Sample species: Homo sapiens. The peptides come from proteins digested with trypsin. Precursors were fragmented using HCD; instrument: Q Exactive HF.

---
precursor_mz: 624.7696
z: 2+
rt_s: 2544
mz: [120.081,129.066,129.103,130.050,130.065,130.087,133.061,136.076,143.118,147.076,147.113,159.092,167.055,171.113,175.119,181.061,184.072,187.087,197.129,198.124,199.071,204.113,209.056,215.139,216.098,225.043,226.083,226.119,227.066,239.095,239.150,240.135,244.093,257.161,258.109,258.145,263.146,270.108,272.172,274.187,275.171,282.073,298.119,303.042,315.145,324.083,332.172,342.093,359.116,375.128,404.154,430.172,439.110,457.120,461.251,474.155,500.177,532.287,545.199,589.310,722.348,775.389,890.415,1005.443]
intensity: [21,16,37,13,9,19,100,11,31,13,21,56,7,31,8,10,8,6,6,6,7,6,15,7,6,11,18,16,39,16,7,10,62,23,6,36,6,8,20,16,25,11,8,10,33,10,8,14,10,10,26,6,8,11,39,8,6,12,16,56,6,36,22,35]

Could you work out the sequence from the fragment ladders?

The neutral mass of the precursor (m/z 624.7696, 2+) is 1247.525 Da.

Starting from water plus a proton (19.018), the y series reads from the C-terminus:
y1 147.113: +128.095 = K
y2 275.171: +128.058 = Q
y3 461.251: +186.080 = W
y4 532.287: +71.036 = A
y5 589.310: +57.023 = G
y6 775.389: +186.079 = W
y7 890.415: +115.026 = D
y8 1005.443: +115.028 = D
The gap from the last y ion to the whole peptide (MH+) is 243.09, which corresponds to a gap (could be D + Q, or E + N, or G + W, in either order)

b fragments, read from the N-terminus, starting with one proton (1.007):
b2 244.093: +243.086 = a gap (could be D + Q, or E + N, or G + W, in either order)
b3 359.116: +115.023 = D

That gives <243.086>DDWGAWQK; these steps do not settle the rest.

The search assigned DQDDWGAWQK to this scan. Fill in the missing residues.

The gap of 243.086 is DQ, calculated 243.086.
Calculated mass 1247.521 Da; observed 1247.525 Da.

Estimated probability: 0.99
Interpreted peaks: 147.113 [y1], 275.171 [y2], 461.251 [y3], 532.287 [y4], 589.310 [y5], 775.389 [y6], 890.415 [y7], 1005.443 [y8], 244.093 [b2], 359.116 [b3], 129.103 [y1-H2O], 130.087 [y1-NH3], 257.161 [y2-H2O], 258.145 [y2-NH3], 226.083 [b2-H2O], 227.066 [b2-NH3], 342.093 [b3-NH3], 457.120 [b4-NH3], 216.098 [a2], 129.066 [internal-GA], 315.145 [internal-WQ], 430.172 [internal-DWGA], 545.199 [internal-QDDW], 159.092 [imm W]